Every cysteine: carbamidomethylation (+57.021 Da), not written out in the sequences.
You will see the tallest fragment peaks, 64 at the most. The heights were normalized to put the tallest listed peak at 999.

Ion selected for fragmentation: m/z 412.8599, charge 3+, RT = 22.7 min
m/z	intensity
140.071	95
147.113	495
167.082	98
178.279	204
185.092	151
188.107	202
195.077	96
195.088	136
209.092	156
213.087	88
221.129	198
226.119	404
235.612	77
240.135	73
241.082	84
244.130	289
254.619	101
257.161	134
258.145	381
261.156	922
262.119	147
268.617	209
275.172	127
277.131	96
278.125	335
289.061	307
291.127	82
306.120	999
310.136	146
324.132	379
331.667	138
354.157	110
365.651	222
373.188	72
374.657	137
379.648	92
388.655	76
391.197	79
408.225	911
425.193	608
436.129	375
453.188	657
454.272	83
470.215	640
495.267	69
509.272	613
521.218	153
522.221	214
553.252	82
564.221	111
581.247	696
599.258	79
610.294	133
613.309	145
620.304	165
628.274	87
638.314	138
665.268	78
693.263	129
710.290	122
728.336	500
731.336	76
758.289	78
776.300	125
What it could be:
  EGHFQETFNK, probability 99%
Mods: none | Elemental formula: C55H77N15O18 | Calculated monoisotopic mass: 1235.5571 Da | Explained intensity: 50% | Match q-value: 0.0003 | Species: Homo sapiens | Neutral mass: 1235.558 Da
Marked peaks: 147.113 [y1]; 195.088 [int(GH)]; 244.130 [y2-NH3]; 261.156 [y2]; 262.119 [int(FN)]; 291.127 [b5-H2O^2]; 306.120 [b3-H2O]; 324.132 [b3]; 391.197 [y3-NH3]; 408.225 [y3]; 453.188 [b4-H2O]; 470.215 [int(GHFQ)]; 509.272 [y4]; 581.247 [b5-H2O]; 599.258 [b5]; 620.304 [y5-H2O]; 638.314 [y5]; 710.290 [b6-H2O]

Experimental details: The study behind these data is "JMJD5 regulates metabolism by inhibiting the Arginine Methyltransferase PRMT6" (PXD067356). The study covers Homo sapiens and Mus musculus. The sample: genotype: JMJD5 wild type. Proteins were digested with trypsin. Instrument used: Orbitrap Fusion Lumos. Fragmentation used: HCD.